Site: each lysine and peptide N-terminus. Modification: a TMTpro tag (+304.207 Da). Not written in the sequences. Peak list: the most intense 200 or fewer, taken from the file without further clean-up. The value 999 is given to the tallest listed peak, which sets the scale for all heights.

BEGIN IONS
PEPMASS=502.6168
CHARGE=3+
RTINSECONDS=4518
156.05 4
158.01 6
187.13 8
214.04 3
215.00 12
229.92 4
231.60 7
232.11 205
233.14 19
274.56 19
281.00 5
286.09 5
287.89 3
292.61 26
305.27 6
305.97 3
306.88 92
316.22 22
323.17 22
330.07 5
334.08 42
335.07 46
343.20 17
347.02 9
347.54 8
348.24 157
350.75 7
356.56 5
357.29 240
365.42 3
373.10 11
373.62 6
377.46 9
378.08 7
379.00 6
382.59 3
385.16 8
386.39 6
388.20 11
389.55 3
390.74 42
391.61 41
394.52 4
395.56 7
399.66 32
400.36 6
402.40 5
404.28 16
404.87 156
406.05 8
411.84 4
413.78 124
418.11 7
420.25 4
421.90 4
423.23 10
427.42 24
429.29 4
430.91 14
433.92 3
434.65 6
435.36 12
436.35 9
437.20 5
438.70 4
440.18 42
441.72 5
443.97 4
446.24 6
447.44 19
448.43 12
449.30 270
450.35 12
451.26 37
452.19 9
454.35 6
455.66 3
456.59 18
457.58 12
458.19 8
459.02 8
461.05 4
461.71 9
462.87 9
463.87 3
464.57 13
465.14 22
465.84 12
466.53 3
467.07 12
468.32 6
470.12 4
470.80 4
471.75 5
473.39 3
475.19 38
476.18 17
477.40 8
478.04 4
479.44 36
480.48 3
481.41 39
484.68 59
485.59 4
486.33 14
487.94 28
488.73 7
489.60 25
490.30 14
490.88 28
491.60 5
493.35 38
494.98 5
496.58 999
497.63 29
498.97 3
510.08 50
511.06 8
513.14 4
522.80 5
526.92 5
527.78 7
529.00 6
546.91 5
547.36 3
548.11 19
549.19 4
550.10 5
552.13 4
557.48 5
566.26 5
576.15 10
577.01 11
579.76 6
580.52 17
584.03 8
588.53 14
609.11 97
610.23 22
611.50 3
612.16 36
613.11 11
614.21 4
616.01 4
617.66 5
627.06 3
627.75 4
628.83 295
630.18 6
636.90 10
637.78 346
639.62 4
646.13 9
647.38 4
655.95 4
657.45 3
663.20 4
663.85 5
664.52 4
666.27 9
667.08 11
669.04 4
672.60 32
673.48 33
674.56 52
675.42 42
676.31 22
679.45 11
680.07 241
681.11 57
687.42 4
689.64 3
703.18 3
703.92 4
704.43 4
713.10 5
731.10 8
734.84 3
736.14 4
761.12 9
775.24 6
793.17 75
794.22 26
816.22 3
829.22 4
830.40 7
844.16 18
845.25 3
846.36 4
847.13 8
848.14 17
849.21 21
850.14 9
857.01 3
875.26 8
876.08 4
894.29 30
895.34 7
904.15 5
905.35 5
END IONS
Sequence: IGHTIAVYDGR (confident, 99%)
PTMs: only the fixed ones
Molecular formula: C61[13C]7H109N17[15N]2O19
Theoretical neutral mass: 1504.8323 Da
Share of listed intensity explained: 65%
Measured neutral mass: 1504.829 Da
Residues whose order the peaks leave open: I1-G2, Y8-D9, G10-R11
Identified fragments: y2+ (232.11) | b3++ (306.88) | b4-H2O++ (348.24) | b4++ (357.29) | b5-H2O++ (404.87) | b5++ (413.78) | b6++ (449.30) | b2+ (475.19) | precursor-H2O+++ (496.58) | y4+ (510.08) | y4+ iso1 (511.06) | y5+ (609.11) | y5+ iso1 (610.23) | b3+ (612.16) | b3+ iso1 (613.11) | b9-H2O++ (628.83) | b9++ (637.78) | y6+ (680.07) | y6+ iso1 (681.11) | y7+ (793.17) | y7+ iso1 (794.22) | y8+ (894.29) | y8+ iso1 (895.34)

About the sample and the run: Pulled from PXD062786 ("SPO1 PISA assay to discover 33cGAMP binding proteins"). Species sampled: Bacillus phage SPO1. Recorded for this sample: material: phage-infected cell lysate; extract: soluble protein after heat treatment (PISA); multiplexed conditions: buffer control, 3′3′-cGAMP 200 µM, 3′3′-cGG 200 µM; heat gradient 48–58 °C. enzyme=trypsin. Note that the data were acquired on Orbitrap Eclipse with CID fragmentation. Expect fragment mass errors of up to 0.5 m/z.